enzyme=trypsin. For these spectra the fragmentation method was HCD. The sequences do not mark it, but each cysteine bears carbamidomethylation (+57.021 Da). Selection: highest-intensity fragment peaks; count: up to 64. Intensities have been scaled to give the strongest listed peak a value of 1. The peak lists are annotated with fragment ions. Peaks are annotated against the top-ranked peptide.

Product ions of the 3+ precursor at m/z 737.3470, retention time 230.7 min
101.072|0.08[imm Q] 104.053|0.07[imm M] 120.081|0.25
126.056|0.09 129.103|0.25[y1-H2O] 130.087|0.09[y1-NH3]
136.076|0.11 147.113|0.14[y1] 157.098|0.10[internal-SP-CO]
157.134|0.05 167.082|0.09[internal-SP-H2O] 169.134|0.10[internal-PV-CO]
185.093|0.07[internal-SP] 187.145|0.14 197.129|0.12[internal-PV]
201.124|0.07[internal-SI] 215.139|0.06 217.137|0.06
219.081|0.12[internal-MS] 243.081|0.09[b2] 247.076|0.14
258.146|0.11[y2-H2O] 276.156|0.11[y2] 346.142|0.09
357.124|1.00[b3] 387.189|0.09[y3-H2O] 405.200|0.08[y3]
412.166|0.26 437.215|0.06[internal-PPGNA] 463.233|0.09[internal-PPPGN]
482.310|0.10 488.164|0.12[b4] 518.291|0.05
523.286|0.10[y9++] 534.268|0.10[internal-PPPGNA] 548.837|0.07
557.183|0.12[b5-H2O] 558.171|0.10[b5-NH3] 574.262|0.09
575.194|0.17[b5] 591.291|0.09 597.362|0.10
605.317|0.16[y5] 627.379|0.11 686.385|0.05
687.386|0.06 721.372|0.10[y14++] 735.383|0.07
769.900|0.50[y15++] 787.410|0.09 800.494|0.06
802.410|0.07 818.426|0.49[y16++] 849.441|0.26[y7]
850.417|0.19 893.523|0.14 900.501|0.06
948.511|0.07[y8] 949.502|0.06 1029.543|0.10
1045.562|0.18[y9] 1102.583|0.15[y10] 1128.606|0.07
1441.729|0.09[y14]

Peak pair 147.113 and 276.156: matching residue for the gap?
They sit 129.043 apart, and that matches glutamate (E) (residue mass 129.043).

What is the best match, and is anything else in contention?
(-17.03)-QMNMSPPPGNAGPVIMSIEEK - almost certain, 99%

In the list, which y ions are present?
y1, y2, y3, y5, y7, y8, y9, y10, y14, y15 and y16.